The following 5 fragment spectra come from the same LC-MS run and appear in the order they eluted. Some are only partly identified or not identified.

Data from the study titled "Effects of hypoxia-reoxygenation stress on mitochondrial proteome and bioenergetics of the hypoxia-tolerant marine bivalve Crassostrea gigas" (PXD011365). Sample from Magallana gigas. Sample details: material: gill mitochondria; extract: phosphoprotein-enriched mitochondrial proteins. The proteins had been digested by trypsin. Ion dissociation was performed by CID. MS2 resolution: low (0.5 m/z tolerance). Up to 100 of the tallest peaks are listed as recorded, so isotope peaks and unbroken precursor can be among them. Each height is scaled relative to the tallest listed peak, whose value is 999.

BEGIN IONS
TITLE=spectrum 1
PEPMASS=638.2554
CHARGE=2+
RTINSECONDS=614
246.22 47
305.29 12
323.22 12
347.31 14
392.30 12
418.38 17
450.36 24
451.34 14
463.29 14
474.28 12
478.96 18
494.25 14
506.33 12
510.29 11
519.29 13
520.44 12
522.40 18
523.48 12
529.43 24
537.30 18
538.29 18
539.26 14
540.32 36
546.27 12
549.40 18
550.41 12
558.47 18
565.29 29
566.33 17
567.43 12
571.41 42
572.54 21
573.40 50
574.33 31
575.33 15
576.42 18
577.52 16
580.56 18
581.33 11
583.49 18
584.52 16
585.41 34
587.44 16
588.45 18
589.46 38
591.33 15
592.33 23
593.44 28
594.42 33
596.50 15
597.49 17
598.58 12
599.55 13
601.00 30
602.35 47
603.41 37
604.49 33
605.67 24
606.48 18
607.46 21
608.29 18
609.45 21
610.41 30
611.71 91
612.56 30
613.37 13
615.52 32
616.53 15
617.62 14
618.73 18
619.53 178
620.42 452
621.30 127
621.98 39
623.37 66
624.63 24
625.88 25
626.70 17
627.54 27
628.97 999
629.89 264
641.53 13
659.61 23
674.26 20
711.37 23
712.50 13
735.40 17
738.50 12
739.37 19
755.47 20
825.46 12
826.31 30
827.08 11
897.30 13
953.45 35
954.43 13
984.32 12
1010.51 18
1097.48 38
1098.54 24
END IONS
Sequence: KYSASC(pam)NQGSC(cam)
Posterior probability: 75%
Lower-ranked matches: none of these (25%)
Fragment matches: b4 at 450.36 | y5 at 565.29 | prec-H2O++ at 628.97 | b6 at 711.37 | b6 isotope at 712.50 | y7 at 826.31 | b8 at 953.45 | b8 isotope at 954.43 | b10 at 1097.48 | b10 isotope at 1098.54

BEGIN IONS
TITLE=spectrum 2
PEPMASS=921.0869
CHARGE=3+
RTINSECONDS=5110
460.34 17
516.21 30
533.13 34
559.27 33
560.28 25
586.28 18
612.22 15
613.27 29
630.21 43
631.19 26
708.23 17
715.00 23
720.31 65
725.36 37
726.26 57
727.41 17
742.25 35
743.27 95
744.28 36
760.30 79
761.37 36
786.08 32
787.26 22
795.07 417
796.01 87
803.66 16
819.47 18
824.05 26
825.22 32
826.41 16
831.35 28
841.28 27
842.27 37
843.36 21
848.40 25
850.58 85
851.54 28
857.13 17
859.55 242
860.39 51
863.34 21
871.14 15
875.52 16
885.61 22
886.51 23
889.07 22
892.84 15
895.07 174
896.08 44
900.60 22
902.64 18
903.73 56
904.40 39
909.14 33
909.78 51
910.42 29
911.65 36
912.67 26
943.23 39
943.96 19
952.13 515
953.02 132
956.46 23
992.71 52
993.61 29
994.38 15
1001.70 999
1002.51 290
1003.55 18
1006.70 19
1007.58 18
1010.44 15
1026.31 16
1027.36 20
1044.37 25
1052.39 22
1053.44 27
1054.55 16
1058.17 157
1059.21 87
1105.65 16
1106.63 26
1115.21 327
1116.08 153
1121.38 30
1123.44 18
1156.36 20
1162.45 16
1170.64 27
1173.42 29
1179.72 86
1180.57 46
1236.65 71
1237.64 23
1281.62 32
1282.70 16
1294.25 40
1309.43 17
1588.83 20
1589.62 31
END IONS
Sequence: SSDNENIVNAEPTEQEEDYHSIIK
Posterior probability: 98%
Intensity explained: 54%
Residues the ladder does not order: I7-V8, P12-K24
Fragment matches: b5-NH3 at 516.21 | b5 at 533.13 | b6-NH3 at 630.21 | b7-NH3 or y6-NH3 at 743.27 | y13++ at 795.07 | y14-H2O++ at 850.58 | y14++ or b8 at 859.55 | y15++ at 895.07 | y16++ at 952.13 | b9-NH3 at 956.46 | y17++ or b18++ at 1001.70 | b10 at 1044.37 | y18++ at 1058.17 | y19++ at 1115.21 | b11 at 1173.42 | y20++ at 1179.72 | y21++ at 1236.65 | y22++ at 1294.25

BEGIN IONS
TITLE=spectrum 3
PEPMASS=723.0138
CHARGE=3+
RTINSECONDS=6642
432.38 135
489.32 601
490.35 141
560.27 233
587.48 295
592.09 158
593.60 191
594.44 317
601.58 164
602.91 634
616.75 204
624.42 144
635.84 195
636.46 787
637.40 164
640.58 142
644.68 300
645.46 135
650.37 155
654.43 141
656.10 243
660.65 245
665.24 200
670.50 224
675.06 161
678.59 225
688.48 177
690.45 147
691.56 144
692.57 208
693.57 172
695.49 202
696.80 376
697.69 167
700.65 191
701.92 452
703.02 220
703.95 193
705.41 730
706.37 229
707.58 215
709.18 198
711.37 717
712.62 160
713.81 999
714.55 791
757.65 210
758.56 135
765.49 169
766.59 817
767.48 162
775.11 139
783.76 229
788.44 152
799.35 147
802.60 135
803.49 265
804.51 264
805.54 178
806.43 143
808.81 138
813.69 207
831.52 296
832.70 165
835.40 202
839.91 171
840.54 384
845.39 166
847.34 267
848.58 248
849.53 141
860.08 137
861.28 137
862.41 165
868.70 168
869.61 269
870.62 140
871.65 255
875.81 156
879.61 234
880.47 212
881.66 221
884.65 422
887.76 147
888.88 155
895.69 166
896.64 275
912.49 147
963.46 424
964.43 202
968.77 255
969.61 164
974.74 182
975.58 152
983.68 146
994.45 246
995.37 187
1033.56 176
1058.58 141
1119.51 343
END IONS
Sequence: KPGSISDYDPLN(deam)NEFGSIGR
Posterior probability: 65%
Lower-ranked matches: KPGSISDYDPLNN(deam)EFGSIGR (30%)
Fragment matches for the first candidate: y4 at 432.38 | y5 at 489.32 | y5 isotope at 490.35 | b11++ at 587.48 | y11++ at 602.91 | y6 at 636.46 | y6 isotope at 637.40 | b12++ at 644.68 | b13++ at 701.92 | y7 at 765.49 | b14++ at 766.59 | y14++ at 799.35 | b15++ at 839.91 | b16++ at 868.70 | y8 at 879.61 | b9 at 963.46 | b9 isotope at 964.43 | b18++ at 968.77 | y9 at 994.45 | y9 isotope at 995.37

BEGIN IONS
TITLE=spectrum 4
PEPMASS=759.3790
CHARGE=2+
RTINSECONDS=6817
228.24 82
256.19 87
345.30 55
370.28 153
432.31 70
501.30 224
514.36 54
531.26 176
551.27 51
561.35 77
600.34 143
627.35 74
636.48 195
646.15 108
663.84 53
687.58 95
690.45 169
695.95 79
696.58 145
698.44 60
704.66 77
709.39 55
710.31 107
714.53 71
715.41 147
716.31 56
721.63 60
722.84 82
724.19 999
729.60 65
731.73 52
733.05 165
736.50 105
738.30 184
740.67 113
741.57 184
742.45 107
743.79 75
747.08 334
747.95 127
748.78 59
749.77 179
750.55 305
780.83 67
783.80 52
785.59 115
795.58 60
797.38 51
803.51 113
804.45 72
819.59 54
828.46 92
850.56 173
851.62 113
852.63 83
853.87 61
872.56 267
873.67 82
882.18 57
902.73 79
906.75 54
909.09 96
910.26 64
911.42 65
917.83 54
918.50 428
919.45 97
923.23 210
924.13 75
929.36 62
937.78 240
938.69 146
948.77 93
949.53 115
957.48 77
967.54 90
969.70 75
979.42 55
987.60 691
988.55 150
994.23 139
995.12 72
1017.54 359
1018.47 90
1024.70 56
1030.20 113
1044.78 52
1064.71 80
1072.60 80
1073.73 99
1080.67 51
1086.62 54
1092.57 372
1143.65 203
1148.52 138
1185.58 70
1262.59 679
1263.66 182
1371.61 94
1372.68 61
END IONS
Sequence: (cam)-VVNMVDIEDLGEK
Posterior probability: 70%
Lower-ranked matches: none of these (30%)
Fragment matches: a2 at 228.24 | b2 at 256.19 | b3 at 370.28 | b4 at 501.30 | y5 at 561.35 | b5 at 600.34 | y6 at 690.45 | b6-NH3 at 698.44 | b6 at 715.41 | b6 isotope at 716.31 | prec-H2O++ at 750.55 | y7 at 803.51 | y7 isotope at 804.45 | b7 at 828.46 | y8 at 918.50 | y8 isotope at 919.45 | b8 at 957.48 | y9 at 1017.54 | y9 isotope at 1018.47 | b9 at 1072.60 | y10 at 1148.52 | b10 at 1185.58 | y11 at 1262.59 | y11 isotope at 1263.66 | b12 at 1371.61 | b12 isotope at 1372.68

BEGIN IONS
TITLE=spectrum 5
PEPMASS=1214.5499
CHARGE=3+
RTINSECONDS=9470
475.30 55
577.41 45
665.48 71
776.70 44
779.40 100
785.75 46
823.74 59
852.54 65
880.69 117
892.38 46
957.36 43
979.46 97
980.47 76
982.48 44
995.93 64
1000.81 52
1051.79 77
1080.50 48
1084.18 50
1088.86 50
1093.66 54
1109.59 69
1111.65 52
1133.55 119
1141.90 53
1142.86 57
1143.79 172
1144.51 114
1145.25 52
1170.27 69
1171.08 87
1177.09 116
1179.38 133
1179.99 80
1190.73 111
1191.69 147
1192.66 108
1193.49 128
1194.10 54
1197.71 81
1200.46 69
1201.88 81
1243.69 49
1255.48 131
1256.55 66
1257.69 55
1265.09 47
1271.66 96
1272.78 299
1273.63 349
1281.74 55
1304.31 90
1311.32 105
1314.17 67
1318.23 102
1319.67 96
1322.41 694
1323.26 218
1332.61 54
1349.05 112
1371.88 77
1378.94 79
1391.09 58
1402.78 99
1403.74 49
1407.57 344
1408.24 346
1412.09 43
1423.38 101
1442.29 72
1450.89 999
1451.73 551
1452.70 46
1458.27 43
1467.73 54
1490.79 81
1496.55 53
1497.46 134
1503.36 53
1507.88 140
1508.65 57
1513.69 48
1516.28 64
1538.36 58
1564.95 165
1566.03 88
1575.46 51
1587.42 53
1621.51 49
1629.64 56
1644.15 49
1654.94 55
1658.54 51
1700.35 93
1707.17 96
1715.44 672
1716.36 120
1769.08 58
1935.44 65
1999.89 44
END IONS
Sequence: NVNGQDISGIVYDN(deam)YDDVEKFFESINFNC(cam)PK
Posterior probability: 50%
Lower-ranked matches: NVN(deam)GQDISGIVYDNYDDVEKFFESINFNC(cam)PK (5%); NVNGQDISGIVYDNYDDVEKFFESIN(deam)FNC(cam)PK (5%); none of these (40%)
Fragment matches for the first candidate: y5 at 665.48 | y6 at 779.40 | y7 at 892.38 | y8 at 979.46 | y29+++ at 1143.79 | y19++ at 1191.69 | b21++ at 1194.10 | b12-NH3 at 1243.69 | y10 at 1255.48 | y10 isotope at 1256.55 | y21++ at 1322.41 | y11 at 1402.78 | y11 isotope at 1403.74 | y23++ at 1407.57 | b25-H2O++ at 1423.38 | y24++ at 1450.89 | b14 at 1490.79 | y25++ at 1507.88 | y12-NH3 at 1513.69